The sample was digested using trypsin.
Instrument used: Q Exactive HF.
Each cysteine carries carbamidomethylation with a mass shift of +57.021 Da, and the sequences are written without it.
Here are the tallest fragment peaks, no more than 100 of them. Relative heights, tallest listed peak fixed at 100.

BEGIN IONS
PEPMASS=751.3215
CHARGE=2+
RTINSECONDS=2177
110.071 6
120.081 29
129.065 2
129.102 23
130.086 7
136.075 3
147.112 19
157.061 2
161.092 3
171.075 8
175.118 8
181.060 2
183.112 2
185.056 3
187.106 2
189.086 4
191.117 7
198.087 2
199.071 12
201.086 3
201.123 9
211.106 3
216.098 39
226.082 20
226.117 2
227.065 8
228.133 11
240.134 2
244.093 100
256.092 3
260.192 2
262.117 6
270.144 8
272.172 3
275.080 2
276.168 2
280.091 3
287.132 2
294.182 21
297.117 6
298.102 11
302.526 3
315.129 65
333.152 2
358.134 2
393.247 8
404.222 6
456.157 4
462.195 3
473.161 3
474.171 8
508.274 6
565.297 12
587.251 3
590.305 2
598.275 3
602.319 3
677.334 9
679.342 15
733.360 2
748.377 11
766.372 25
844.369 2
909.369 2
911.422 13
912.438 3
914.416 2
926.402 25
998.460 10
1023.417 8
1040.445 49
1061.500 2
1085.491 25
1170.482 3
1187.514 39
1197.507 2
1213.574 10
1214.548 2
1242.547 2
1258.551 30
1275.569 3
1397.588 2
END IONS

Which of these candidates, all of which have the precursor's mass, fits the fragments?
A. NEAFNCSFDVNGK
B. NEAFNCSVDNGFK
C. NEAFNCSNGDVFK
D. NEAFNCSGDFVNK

Answer: C, NEAFNCSNGDVFK.

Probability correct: 0.99
Fragment matches:
m/z 120.081: imm. F
m/z 129.102: y(1)-18
m/z 130.086: y(1)-17
m/z 147.112: y(1)
m/z 201.086: int EA
m/z 216.098: a(2)
m/z 226.082: b(2)-18
m/z 227.065: b(2)-17
m/z 244.093: b(2)
m/z 262.117: int FN
m/z 275.080: int NC
m/z 276.168: y(2)-18
m/z 287.132: a(3)
m/z 294.182: y(2)
m/z 297.117: b(3)-18
m/z 298.102: b(3)-17
m/z 315.129: b(3)
m/z 393.247: y(3)
m/z 462.195: b(4)
m/z 508.274: y(4)
m/z 565.297: y(5)
m/z 679.342: y(6)
m/z 766.372: y(7)
m/z 909.369: y(8)-17
m/z 926.402: y(8)
m/z 1023.417: y(9)-17
m/z 1040.445: y(9)
m/z 1170.482: y(10)-17
m/z 1187.514: y(10)
m/z 1258.551: y(11)